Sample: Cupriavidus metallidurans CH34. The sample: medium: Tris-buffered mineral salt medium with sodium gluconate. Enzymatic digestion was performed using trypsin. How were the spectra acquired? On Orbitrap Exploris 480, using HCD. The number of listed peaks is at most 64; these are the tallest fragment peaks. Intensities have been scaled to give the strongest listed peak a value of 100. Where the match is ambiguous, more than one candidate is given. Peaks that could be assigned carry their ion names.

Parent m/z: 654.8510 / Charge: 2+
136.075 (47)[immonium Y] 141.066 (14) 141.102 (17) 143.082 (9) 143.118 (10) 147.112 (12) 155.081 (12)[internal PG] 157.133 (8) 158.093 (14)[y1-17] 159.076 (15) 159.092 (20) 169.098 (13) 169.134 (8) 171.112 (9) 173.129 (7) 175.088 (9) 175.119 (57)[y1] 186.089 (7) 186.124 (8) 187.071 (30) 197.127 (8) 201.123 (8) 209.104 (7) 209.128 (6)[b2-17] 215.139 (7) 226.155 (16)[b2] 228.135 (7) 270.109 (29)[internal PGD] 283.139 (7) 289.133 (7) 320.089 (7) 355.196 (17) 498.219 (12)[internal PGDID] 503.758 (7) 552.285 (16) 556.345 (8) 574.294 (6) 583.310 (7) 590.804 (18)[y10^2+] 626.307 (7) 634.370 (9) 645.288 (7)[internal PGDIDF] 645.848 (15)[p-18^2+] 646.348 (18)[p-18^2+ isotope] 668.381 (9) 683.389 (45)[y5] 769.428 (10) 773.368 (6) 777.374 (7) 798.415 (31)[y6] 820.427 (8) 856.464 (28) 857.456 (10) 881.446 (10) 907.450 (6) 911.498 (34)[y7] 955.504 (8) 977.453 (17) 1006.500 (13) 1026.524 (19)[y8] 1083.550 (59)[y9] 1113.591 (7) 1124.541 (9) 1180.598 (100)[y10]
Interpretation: KPGDIDFYVVR (prob. 99%)
Chemical formula: C61H93N15O17
Theoretical neutral mass: 1307.6874 Da
Precursor mass error: +0.0 ppm
Bond coverage: 7 of 10
Protein: D-malate dehydrogenase (decarboxylating) (ttuC, Q1LRD6)
Protein positions: 97-107
Measured neutral mass: 1307.687 Da